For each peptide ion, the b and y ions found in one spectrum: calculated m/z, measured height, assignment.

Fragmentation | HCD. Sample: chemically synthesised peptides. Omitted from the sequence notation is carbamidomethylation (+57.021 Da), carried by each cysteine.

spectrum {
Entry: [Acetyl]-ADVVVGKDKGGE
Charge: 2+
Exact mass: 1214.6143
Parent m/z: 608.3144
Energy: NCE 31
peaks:
148.060;4 = y1
205.082;2 = y2
229.082;16 = b2
262.103;2 = y3
328.150;100 = b3
345.674;2 = y7^2
390.198;10 = y4
395.209;10 = y8^2
427.219;42 = b4
444.743;17 = y9^2
494.277;10 = y10^2
505.225;13 = y5
526.287;4 = b5
534.788;1 = b11^2
551.791;7 = y11^2
633.320;10 = y6
690.342;66 = y7
789.410;66 = y8
826.430;2 = b8
888.479;38 = y9
954.525;2 = b9
987.547;2 = y10
1102.574;2 = y11
}

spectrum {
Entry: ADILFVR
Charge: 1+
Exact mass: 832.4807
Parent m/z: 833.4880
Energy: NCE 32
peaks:
175.119;23 = y1
274.187;5 = y2
300.155;23 = b3
413.239;16 = b4
421.256;3 = y3
534.340;2 = y4
560.308;8 = b5
647.424;100 = y5
762.451;1 = y6
}

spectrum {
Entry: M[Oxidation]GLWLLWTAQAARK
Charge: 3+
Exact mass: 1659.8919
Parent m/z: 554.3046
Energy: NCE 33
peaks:
147.113;9 = y1
205.064;35 = b2
223.148;3 = y4^2
287.177;4 = y5^2
303.214;4 = y2
318.148;52 = b3
322.696;15 = y6^2
373.219;19 = y7^2
374.251;11 = y3
445.288;31 = y4
466.259;34 = y8^2
504.228;9 = b4
522.801;32 = y9^2
573.347;60 = y5
579.343;32 = y10^2
617.312;27 = b5
644.384;82 = y6
672.383;36 = y11^2
728.925;5 = y12^2
730.396;18 = b6
745.432;100 = y7
757.436;13 = y13^2
916.475;4 = b7
931.511;61 = y8
1044.595;24 = y9
1157.679;8 = y10
}

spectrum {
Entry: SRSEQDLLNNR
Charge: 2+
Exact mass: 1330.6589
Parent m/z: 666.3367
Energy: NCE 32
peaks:
175.119;23 = y1
244.140;12 = b2
289.162;6 = y2
331.172;4 = b3
403.205;13 = y3
408.696;3 = b7^2
460.215;16 = b4
516.289;14 = y4
588.274;6 = b5
622.821;2 = y10^2
629.373;98 = y5
703.301;100 = b6
744.400;16 = y6
816.385;22 = b7
872.458;22 = y7
929.469;18 = b8
1001.501;9 = y8
1043.512;11 = b9
1088.533;32 = y9
1157.555;12 = b10
}

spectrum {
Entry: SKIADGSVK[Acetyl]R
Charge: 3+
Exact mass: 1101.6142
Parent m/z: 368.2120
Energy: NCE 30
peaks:
175.119;26 = y1
216.134;17 = b2
222.650;9 = y3^2
258.145;3 = b5^2
266.166;2 = y4^2
329.218;7 = b3
345.224;100 = y2
400.255;8 = b4
444.293;49 = y3
515.282;4 = b5
531.325;11 = y4
572.304;5 = b6
588.346;12 = y5
659.336;3 = b7
703.373;5 = y6
774.410;3 = y7
}

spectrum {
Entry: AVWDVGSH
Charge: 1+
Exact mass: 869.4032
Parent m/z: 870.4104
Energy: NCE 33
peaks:
156.077;89 = y1
171.113;23 = b2
243.109;47 = y2
300.130;100 = y3
357.192;10 = b3
399.199;70 = y4
472.219;55 = b4
514.226;35 = y5
571.287;11 = b5
628.309;11 = b6
700.305;33 = y6
715.341;6 = b7
799.373;4 = y7
}

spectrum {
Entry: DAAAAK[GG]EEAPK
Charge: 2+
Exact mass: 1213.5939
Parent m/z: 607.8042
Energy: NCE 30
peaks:
147.113;6 = y1
187.071;73 = b2
244.166;59 = y2
258.108;93 = b3
315.203;25 = y3
329.146;41 = b4
400.183;14 = b5
408.217;5 = y6^2
443.735;25 = y7^2
444.245;21 = y4
479.254;42 = y8^2
514.772;59 = y9^2
550.291;9 = y10^2
573.288;34 = y5
642.321;7 = b6
771.363;2 = b7
815.426;62 = y6
886.463;100 = y7
900.406;5 = b8
957.500;80 = y8
971.443;15 = b9
1028.537;25 = y9
1068.496;1 = b10
}

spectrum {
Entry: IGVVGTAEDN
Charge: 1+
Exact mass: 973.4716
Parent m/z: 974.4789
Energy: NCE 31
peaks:
133.061;14 = y1
171.113;17 = b2
248.088;26 = y2
270.181;100 = b3
369.250;19 = b4
377.130;33 = y3
448.167;32 = y4
549.215;20 = y5
598.356;10 = b7
606.237;43 = y6
705.305;47 = y7
727.398;14 = b8
842.425;20 = b9
}